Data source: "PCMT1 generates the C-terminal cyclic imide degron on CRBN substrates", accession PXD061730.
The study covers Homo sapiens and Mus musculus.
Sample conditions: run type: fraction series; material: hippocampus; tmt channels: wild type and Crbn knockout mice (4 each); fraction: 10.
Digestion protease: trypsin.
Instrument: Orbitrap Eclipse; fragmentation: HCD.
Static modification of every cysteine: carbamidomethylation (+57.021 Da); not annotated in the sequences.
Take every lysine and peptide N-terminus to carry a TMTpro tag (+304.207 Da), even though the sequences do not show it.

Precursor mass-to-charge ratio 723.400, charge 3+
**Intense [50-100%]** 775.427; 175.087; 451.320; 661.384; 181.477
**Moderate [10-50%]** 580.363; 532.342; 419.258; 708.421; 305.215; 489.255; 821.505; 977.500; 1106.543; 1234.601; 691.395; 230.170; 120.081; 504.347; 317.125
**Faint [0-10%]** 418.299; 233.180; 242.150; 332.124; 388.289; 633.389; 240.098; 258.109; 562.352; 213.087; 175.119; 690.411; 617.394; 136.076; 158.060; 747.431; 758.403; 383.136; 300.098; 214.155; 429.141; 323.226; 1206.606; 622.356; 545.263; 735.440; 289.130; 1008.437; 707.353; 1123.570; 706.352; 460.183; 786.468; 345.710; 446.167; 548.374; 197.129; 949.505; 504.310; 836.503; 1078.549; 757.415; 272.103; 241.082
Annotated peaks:
451.320 y1
580.363 y2
708.421 y3
821.505 y4
419.258 b1
532.342 b2
661.384 b3
775.427 b4
977.500 b5
1106.543 b6
1234.601 b7
562.352 y2-H2O
690.411 y3-H2O
691.395 y3-NH3
345.710 y3-H2O++
757.415 b4-H2O
758.403 b4-NH3
504.347 a2
633.389 a3
747.431 a4
949.505 a5
1078.549 a6
1206.606 a7
214.155 internal-QI-CO
240.098 internal-EQ-H2O
242.150 internal-QI
258.109 internal-EQ
289.130 internal-NW(ox)-CO
317.125 internal-NW(ox)
332.124 internal-W(ox)E
446.167 internal-ENW(ox)
460.183 internal-W(ox)EQ
305.215 intact tag
Matches:
#1 NLENW(ox)EQILQEK (prob. 0.90)
Formula: C84[13C]14H156N20[15N]4O30; Monoisotopic mass: 2167.1770 Da; Explained intensity: 65%; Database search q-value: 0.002